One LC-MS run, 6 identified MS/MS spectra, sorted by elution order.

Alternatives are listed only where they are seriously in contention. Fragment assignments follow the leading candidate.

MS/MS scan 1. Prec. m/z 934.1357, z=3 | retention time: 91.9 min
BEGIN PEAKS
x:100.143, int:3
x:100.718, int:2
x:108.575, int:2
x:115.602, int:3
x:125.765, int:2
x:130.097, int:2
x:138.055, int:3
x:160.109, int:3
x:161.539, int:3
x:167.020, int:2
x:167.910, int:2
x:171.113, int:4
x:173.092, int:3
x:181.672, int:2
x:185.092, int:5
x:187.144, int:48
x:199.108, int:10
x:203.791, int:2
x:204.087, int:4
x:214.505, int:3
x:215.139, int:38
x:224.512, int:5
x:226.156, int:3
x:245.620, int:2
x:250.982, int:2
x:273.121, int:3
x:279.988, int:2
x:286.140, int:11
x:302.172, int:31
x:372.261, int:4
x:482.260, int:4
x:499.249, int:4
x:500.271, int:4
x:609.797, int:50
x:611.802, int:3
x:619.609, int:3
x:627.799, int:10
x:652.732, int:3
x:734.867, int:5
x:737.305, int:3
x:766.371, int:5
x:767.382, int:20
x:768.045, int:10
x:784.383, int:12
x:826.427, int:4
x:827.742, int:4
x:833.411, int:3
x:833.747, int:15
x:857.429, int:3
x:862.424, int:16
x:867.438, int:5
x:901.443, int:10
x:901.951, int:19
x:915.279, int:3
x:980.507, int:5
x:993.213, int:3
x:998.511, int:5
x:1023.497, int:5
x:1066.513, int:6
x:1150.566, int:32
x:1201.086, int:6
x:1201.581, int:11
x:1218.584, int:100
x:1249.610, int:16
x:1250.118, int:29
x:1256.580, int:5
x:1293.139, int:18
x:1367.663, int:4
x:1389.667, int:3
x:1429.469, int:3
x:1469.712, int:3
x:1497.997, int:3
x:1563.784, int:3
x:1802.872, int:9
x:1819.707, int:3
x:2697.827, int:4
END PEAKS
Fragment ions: y11 1218.58; y11²⁺ 609.80; a2 187.14; b2 215.14; y23²⁺ 1150.57; b3 302.17; y25²⁺+i 1250.12; y17²⁺+i 901.95; y26²⁺ 1293.14; y26³⁺ 862.42; y25²⁺ 1249.61; y25³⁺+i 833.75; y24²⁺+i 1201.58; internal SPT 286.14; y17²⁺ 901.44; internal PT 199.11; y21²⁺ 1066.51; y24²⁺ 1201.09; internal SP 185.09; b11 998.51; b11-H2O 980.51; y3 372.26; b5 500.27; internal GI 171.11; b9 826.43; internal PASATA 499.25; b5-H2O 482.26; b17-H2O 1563.78; internal PK 226.16; y25³⁺ 833.41; internal AT 173.09; internal SQG 273.12
Peptide call: TLSPTPASATAPTSQGIPTSDEESTPKK with an M+1 precursor (0.90)

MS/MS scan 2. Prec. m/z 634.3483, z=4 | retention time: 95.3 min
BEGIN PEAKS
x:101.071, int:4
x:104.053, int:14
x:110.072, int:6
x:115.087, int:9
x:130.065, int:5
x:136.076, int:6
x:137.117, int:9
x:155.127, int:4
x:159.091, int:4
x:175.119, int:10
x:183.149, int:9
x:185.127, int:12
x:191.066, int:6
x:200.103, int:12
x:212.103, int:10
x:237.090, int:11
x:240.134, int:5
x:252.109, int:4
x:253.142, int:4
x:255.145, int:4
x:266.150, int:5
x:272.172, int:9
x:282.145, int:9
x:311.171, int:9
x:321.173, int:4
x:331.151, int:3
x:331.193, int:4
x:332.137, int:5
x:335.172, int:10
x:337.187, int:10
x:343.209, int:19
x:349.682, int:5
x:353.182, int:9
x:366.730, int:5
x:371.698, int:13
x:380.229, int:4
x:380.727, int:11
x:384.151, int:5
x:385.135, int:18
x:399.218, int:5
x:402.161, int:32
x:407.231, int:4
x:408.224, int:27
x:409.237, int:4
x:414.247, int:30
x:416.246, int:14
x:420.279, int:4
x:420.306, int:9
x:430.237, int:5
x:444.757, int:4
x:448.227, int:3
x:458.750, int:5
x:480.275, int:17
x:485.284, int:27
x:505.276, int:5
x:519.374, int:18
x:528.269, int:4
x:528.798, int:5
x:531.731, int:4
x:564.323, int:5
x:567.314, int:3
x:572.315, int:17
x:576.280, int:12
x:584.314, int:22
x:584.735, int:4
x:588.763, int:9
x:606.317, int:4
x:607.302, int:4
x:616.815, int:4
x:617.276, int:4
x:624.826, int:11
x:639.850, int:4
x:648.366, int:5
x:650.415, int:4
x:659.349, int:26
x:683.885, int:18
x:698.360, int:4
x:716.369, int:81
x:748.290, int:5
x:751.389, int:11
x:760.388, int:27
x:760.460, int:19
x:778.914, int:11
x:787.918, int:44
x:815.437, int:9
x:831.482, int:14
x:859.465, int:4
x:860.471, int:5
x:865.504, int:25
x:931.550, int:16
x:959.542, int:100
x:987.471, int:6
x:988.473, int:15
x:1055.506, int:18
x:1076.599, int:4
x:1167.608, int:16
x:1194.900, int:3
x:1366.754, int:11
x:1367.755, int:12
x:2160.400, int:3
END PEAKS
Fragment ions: b10 959.54; y8 716.37; y18²⁺ 787.92; y4 414.25; y9²⁺ 408.22; y5 485.28; y7 659.35; y13²⁺ 584.31; y3 343.21; b15²⁺ 683.89; y6 572.32; b10²⁺ 480.28; y13 1167.61; a10 931.55; b9 831.48; b9²⁺ 416.25; b15+i 1367.76; internal AQ 200.10; b8²⁺ 380.73; b15 1366.75; y18-H2O²⁺ 778.91; y1 175.12; internal PPAA 337.19; internal PAAA 311.17; y9 815.44; y2 272.17; a2 115.09; internal PPS 282.15; internal APPS 353.18; internal PAP 266.15; b14²⁺ 648.37; b6 564.32; b3 240.13; b11²⁺ 528.80; internal PPAAAP 505.28; y9-H2O²⁺ 399.22; y8-H2O²⁺ 349.68; Q immonium 101.07; b7²⁺ 331.19; b14-NH3²⁺ 639.85; y8-H2O 698.36; y7-H2O²⁺ 321.17; y2-NH3 255.15
Peptide call: AAPRPAPVAQPPAAAPPSAVGSSAAAPR with an M+1 precursor (0.90)

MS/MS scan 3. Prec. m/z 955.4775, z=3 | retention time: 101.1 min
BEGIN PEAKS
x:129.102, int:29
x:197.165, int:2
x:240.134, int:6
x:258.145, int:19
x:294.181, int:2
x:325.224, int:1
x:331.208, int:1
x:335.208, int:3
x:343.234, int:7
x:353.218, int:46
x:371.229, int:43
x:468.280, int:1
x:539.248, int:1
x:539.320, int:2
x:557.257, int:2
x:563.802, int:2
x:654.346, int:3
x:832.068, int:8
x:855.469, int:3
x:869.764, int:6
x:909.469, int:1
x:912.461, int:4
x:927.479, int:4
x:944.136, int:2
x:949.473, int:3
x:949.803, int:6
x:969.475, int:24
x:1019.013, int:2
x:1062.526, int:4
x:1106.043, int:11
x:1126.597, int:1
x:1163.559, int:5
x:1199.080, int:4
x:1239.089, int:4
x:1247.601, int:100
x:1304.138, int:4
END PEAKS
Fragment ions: y25²⁺ 1247.60; b3-H2O 353.22; b3 371.23; y19²⁺ 969.48; b2 258.15; y22²⁺ 1106.04; y25³⁺ 832.07; a3 343.23; y26³⁺ 869.76; b2-H2O 240.13; precursor-NH3³⁺ 949.80; y23²⁺ 1163.56; b9 927.48; y24²⁺ 1199.08; y26²⁺ 1304.14; y25-NH3²⁺ 1239.09; y21²⁺ 1062.53; y27³⁺ 912.46; b6 654.35; y8 855.47; precursor-H2O³⁺ 949.47; y20²⁺ 1019.01; b5 539.32; y10²⁺ 563.80; internal PADSSV 557.26; b4 468.28; y3 331.21; b9-H2O 909.47; y10 1126.60
Peptide call: [Acetyl]-SKLPADSSVPQTGAANGDRDVPQAEVGR (0.90)

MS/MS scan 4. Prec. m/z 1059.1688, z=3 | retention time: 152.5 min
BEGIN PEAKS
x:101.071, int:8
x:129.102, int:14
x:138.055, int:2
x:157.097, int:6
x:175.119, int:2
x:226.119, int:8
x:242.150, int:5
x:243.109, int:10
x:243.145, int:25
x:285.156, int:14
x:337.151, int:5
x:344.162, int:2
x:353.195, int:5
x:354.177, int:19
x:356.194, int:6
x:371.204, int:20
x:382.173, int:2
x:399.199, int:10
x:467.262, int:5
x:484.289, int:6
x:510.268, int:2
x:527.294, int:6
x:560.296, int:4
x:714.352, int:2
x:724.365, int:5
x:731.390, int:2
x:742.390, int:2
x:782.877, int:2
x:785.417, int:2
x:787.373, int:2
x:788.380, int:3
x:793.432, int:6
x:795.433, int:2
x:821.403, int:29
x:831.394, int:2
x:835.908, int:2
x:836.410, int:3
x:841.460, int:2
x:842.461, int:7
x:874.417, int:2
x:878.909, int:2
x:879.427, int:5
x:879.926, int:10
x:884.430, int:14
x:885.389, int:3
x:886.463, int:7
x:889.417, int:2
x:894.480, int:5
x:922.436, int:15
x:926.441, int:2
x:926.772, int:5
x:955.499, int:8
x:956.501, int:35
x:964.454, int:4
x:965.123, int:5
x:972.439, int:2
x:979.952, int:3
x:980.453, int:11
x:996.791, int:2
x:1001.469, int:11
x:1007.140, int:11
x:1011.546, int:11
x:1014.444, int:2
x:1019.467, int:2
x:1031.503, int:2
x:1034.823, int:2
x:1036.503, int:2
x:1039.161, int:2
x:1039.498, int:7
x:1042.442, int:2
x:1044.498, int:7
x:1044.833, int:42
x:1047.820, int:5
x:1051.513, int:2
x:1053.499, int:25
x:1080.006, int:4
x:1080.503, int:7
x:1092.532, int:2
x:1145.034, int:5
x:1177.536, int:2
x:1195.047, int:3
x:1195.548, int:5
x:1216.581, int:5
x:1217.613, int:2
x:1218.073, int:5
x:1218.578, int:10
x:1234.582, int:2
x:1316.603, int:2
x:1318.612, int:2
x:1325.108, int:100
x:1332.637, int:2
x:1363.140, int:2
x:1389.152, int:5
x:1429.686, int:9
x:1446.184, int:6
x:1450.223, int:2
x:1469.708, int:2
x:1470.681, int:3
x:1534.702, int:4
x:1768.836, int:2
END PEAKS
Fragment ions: y23²⁺ 1325.11; y14²⁺ 821.40; internal NK 243.15; precursor-NH3³⁺ 1053.50; a3 371.20; y16²⁺ 922.44; a1 129.10; b2 285.16; b17²⁺ 980.45; y26³⁺ 1007.14; internal QN 243.11; b3 399.20; Q immonium 101.07; y19²⁺+i 1080.50; b1 157.10; y25²⁺ 1446.18; b4 527.29; y24³⁺+i 926.77; y10 1216.58; y21²⁺+i 1195.55; y24²⁺ 1389.15; y25³⁺ 964.45; b13 1534.70; y4 560.30; y19²⁺ 1080.01; y17²⁺ 979.95; y21²⁺ 1195.05; y24³⁺ 926.44; b3-NH3 382.17; y7 889.42; b4-NH3 510.27; y1 175.12; b11 1332.64; b10 1217.61; y15²⁺ 878.91; b15²⁺ 874.42; y23-NH3²⁺ 1316.60
Peptide call: [Carbamyl]-IQNKPYTETVDSDGRPDEVVAEEAWQR (0.99)

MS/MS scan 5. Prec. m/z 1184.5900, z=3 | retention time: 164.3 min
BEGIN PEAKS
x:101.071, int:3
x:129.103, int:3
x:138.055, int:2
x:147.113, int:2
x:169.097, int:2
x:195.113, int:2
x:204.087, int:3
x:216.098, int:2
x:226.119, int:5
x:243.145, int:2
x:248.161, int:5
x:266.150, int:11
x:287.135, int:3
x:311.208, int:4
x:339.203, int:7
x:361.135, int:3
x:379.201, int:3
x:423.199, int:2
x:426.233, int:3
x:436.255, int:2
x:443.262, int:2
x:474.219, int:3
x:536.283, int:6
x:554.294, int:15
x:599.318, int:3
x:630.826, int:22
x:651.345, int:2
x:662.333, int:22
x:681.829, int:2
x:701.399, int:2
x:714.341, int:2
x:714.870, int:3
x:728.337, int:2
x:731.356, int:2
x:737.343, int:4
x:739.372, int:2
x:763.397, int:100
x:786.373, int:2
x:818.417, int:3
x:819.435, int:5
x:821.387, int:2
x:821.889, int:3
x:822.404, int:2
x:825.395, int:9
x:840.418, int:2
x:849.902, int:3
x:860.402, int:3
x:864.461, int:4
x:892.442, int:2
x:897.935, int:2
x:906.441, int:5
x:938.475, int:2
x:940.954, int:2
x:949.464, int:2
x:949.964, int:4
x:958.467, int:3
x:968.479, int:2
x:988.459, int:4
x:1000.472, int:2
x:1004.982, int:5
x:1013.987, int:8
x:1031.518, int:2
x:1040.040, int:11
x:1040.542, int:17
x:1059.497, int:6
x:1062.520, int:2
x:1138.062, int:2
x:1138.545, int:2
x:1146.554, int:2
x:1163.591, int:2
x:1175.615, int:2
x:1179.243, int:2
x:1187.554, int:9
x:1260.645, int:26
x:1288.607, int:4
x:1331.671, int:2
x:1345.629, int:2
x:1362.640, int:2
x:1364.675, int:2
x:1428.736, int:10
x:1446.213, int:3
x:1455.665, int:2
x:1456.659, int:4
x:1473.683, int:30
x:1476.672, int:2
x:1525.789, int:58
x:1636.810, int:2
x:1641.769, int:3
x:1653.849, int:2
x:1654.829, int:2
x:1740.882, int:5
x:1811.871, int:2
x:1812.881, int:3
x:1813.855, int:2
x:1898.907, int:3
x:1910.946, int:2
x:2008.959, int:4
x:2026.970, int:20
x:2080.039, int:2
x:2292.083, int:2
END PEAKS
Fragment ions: y13²⁺ 763.40; y13 1525.79; b14 1473.68; y10 1260.65; y5 662.33; y10²⁺ 630.83; b20 2026.97; y19²⁺+i 1040.54; internal PAGLSQ 554.29; y19²⁺ 1040.04; internal PPA 266.15; y12 1428.74; b11 1187.55; y6 825.40; b20²⁺ 1013.99; internal PQI 339.20; b10 1059.50; b18²⁺ 906.44; y15 1740.88; internal QP 226.12; b20-H2O²⁺ 1004.98; y2 248.16; b9 988.46; b12 1288.61; b14²⁺ 737.34; b19²⁺ 949.96; b14-NH3 1456.66; b20-H2O 2008.96; b17²⁺ 849.90; b16 1641.77; internal PPQIY 599.32; y14-H2O²⁺ 818.42; b8 860.40; b18+i 1812.88; internal LSQP 426.23; y1-H2O 129.10; b4 361.14; Q immonium 101.07; y3 379.20; b16²⁺+i 821.89; b19 1898.91; internal QTG 287.14; b5 474.22; y12²⁺ 714.87; internal PA 169.10; b13 1345.63; y14 1653.85; b21²⁺ 1062.52; y9 1163.59; b18 1811.87; b14-H2O 1455.67; internal PPQI 436.26; b16²⁺ 821.39; y7 938.48; b14-H2O²⁺ 728.34; b23²⁺ 1146.55; internal PP 195.11; b19-H2O²⁺ 940.95; y14-NH3 1636.81; b18-NH3²⁺ 897.94; b7 731.36; y11 1331.67; y1 147.11; internal SQ 216.10; y19-NH3²⁺ 1031.52
Peptide call: SSGEIKEEQAQTGQPAGLSQPPAPPQIYPWMTK (0.99)

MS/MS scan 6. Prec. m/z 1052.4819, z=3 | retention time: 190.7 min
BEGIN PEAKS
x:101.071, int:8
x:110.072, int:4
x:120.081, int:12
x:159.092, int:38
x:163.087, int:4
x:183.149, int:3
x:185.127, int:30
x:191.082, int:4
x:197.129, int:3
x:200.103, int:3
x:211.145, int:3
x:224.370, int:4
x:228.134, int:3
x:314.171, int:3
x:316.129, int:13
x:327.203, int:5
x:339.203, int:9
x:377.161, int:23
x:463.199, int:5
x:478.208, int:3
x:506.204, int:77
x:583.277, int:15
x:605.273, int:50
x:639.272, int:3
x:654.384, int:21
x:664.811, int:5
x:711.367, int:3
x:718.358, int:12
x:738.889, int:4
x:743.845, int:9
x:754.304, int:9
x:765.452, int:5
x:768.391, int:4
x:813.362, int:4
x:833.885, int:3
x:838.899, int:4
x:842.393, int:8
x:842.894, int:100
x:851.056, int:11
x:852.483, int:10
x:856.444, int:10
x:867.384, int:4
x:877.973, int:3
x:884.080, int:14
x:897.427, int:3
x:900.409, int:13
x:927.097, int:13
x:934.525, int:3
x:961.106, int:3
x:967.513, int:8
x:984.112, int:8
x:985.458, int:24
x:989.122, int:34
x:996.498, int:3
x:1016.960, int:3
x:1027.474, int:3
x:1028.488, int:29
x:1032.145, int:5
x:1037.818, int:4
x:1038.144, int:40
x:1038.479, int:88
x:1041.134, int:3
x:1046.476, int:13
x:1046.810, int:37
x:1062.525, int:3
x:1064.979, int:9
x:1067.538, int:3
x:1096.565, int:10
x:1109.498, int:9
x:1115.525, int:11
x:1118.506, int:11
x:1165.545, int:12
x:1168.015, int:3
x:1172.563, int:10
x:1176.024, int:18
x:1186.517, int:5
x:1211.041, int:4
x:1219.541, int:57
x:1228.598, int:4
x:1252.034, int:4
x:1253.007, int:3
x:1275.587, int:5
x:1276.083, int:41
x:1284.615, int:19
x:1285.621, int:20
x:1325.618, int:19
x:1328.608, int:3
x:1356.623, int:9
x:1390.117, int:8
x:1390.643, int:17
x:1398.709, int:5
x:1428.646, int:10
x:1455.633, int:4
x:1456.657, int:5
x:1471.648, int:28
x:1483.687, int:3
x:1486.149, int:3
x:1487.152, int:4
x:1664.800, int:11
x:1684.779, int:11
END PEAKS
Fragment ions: b3 506.20; y22²⁺ 1219.54; b4 605.27; y23²⁺ 1276.08; W immonium 159.09; precursor-NH3³⁺ 1046.81; y26³⁺ 989.12; y18²⁺ 985.46; b2 377.16; y24²⁺ 1325.62; y21²⁺ 1176.02; y24³⁺ 884.08; y25³⁺ 927.10; precursor-H2O³⁺ 1046.48; F immonium 120.08; b5 718.36; y20²⁺ 1118.51; y20-H2O²⁺ 1109.50; Q immonium 101.07; b9 1186.52; y22-NH3²⁺ 1211.04; a1 163.09; b14-H2O²⁺ 813.36; H immonium 110.07; b1 191.08; a3 478.21
Peptide call: [Carbamyl]-FWEVISDEHAIDSAGTYHGDSHLQLER (0.90)

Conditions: The biological material was derived from Homo sapiens. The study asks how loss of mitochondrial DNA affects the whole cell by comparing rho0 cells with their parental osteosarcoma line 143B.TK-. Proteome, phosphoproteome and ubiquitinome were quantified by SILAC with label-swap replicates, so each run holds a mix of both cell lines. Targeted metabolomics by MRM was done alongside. The sample: material: cells; strain: 143B.TK- and its rho0 derivative (mixed); method: SILAC labelling, Q Exactive; silac mix: rho0 cells versus parental 143B.TK- cells. Digestion of the proteins employed trypsin. Fragmentation by HCD.